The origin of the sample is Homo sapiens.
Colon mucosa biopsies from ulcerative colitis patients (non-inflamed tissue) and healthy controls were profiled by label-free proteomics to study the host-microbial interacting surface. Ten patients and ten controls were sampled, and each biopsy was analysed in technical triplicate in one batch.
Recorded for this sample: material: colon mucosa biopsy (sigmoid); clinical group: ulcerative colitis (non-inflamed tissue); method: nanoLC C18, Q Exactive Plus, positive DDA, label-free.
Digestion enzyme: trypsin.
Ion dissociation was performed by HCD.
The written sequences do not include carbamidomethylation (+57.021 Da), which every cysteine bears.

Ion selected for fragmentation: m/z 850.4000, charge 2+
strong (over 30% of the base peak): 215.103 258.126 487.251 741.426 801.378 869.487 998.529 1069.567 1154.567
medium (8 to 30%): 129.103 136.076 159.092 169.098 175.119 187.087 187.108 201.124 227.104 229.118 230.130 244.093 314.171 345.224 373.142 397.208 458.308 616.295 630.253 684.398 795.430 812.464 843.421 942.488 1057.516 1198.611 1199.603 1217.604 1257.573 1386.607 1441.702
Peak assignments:
ion	m/z
immonium W	159.09
y1	175.12
int. PE	227.10
a2	230.13
int. DQ	244.09
b2	258.13
y3	345.22
int. GPEL	397.21
y4	458.31
b5	630.25
y7	741.43
y8	812.46
y9	869.49
y10	998.53
y11	1069.57
y12	1198.61
y14	1441.70
Match: AWDQEAEGAGPELGLR picked at isotope +1, probability 80% or AWDQ(deam)EAEGAGPELGLR, probability 5%
Source protein: Aldehyde dehydrogenase family 16 member A1 (ALDH16A1, Q8IZ83) | Position in protein: 774-789